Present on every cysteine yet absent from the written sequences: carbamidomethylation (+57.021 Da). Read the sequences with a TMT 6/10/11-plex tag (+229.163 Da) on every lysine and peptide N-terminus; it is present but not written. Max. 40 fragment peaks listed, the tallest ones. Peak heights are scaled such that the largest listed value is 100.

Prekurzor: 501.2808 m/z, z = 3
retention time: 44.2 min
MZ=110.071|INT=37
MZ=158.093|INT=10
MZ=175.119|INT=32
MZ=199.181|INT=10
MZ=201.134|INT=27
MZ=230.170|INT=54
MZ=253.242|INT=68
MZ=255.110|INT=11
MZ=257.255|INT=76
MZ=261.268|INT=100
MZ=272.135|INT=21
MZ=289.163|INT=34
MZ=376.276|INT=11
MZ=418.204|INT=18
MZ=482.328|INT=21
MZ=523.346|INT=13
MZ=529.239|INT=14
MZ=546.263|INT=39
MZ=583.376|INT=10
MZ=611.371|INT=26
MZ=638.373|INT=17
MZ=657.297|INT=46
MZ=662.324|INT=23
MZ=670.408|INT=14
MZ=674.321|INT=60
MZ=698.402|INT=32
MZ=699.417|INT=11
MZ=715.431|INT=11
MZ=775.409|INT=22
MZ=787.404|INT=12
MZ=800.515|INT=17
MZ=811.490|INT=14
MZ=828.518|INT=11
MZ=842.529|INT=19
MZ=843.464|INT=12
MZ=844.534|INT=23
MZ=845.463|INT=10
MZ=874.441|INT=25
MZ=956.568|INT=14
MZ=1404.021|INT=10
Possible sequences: {"RIESLQQENR": "near certain"}
Modified residues: only the fixed ones | Calculated monoisotopic mass: 1500.8211 Da | Precursor error: -0.4 ppm | Cleavages seen: 7 of 9 | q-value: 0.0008 | Protein: Coiled-coil domain-containing protein 6 (MGAL_10B034825, A0A8B6BTM7) | Location: 35-44 | Species: Mytilus galloprovincialis | Neutral mass: 1500.821 Da | Order not fixed by the main ion series: R1-E3
Assigned peaks:
175.119  y_1
289.163  y_2
418.204  y_3
546.263  y_4
674.321  y_5
787.404  y_6
874.441  y_7
715.431  b_4
828.518  b_5
956.568  b_6
158.093  y_1-NH3
272.135  y_2-NH3
529.239  y_4-NH3
657.297  y_5-NH3
482.328  b_2-NH3
611.371  b_3-NH3
698.402  b_4-NH3
811.490  b_5-NH3
800.515  a_5
230.170  whole tag

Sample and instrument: Species of origin: Mytilus galloprovincialis. The proteins had been digested by trypsin. Instrument: LTQ Orbitrap Elite.